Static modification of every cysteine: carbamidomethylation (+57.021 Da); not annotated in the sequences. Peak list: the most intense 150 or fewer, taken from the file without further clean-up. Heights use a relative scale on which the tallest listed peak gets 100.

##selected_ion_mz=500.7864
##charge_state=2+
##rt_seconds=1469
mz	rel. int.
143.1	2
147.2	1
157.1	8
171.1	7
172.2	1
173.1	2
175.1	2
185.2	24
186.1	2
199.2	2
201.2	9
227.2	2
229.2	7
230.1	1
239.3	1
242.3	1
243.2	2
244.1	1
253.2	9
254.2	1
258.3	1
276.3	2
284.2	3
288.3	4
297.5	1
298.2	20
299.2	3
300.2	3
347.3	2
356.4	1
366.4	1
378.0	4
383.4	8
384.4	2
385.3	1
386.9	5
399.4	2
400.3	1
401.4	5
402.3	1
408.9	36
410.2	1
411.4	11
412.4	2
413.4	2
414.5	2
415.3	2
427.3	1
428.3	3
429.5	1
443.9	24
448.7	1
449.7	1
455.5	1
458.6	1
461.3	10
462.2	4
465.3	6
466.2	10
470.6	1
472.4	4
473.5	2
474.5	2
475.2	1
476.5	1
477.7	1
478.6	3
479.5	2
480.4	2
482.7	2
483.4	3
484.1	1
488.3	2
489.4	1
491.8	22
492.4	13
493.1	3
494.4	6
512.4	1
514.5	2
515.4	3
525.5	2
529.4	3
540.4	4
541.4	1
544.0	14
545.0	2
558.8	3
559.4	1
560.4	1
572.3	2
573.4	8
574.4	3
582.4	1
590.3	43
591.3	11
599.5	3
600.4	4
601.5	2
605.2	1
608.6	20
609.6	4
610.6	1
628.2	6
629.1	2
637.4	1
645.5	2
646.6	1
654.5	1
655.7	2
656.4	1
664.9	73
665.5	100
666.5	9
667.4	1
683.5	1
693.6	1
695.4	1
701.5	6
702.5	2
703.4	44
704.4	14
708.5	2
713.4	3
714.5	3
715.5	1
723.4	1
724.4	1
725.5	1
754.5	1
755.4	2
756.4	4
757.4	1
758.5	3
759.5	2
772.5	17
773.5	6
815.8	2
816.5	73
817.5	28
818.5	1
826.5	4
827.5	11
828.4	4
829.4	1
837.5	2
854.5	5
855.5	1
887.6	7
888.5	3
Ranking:
#1 LALLENAEK: 99%
Chemical formula: C44H77N11O15 | Calculated mass: 999.5601 Da | Precursor error: -1.8 ppm | Share of listed intensity explained: 41% | Bonds covered: 8 of 8 | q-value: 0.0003 | Order taken from the database: none
Interpreted peaks:
  276.3 y2
  347.3 y3
  461.3 y4
  590.3 y5
  703.4 y6
  816.5 y7
  408.9 y7^2
  887.6 y8
  185.2 b2
  298.2 b3
  411.4 b4
  540.4 b5
  854.5 b8
  708.5 b7-NH3
  157.1 a2
  383.4 a4
  826.5 a8
  491.8 prec-H2O^2
  412.4 b4+i
  462.2 y4+i
  541.4 b5+i
  591.3 y5+i
  704.4 y6+i
  817.5 y7+i
  855.5 b8+i
  888.5 y8+i

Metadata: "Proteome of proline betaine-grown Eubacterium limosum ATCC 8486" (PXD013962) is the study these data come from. Sample origin: Eubacterium limosum. Sample details: strain: ATCC 8486; material: cells; medium: defined medium with 50 mM proline betaine; treatment: growth substrate proline betaine. Digestion was done with trypsin. Tandem mass spectra were obtained on Orbitrap Fusion. The fragment scans are low resolution (about ±0.5 m/z).